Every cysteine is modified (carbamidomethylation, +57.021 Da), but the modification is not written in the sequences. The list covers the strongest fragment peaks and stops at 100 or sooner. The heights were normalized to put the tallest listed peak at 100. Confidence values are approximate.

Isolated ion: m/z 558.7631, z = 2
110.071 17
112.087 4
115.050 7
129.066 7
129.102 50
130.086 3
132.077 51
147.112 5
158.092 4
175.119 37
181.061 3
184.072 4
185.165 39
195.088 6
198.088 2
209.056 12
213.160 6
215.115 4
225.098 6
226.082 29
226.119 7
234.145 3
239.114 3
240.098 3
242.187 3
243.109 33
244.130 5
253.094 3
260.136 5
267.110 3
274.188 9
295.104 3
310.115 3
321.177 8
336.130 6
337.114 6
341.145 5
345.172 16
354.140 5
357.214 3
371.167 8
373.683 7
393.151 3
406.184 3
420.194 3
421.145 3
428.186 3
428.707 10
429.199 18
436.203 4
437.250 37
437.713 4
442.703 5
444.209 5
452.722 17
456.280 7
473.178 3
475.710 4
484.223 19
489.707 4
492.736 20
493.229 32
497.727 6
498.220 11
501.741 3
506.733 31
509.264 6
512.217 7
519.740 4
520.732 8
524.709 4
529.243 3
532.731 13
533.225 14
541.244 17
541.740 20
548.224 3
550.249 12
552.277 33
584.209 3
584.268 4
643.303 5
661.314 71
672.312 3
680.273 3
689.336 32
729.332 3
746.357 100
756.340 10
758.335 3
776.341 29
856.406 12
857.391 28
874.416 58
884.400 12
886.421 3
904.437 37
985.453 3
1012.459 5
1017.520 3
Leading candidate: NQQGHDYVR [0.99]
Monoisotopic mass: 1115.5108 Da
Matched intensity: 48%
Bond coverage: 8 of 8
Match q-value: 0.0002
Precursor neutral mass: 1115.512 Da
Termini: one end was not made by the enzyme
Stretches of unproven order: none
What each peak is:
175.119,y1
274.188,y2
437.250,y3
552.277,y4
689.336,y5
345.172,y5^2
746.357,y6
373.683,y6^2
874.416,y7
437.713,y7^2
501.741,y8^2
243.109,b2
371.167,b3
428.186,b4
680.273,b6
158.092,y1-NH3
672.312,y5-NH3
729.332,y6-NH3
856.406,y7-H2O
857.391,y7-NH3
428.707,y7-H2O^2
429.199,y7-NH3^2
985.453,y8-NH3
492.736,y8-H2O^2
493.229,y8-NH3^2
225.098,b2-H2O
226.082,b2-NH3
354.140,b3-NH3
548.224,b5-NH3
215.115,a2
550.249,prec-NH3^2
195.088,int(GH)
253.094,int(HD)
310.115,int(GHD)
473.178,int(GHDY)
110.071,immonium H
112.087,immonium R-NH3

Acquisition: Digestion of the proteins employed trypsin. The instrument in this experiment was Orbitrap Exploris 480; ions were fragmented by HCD.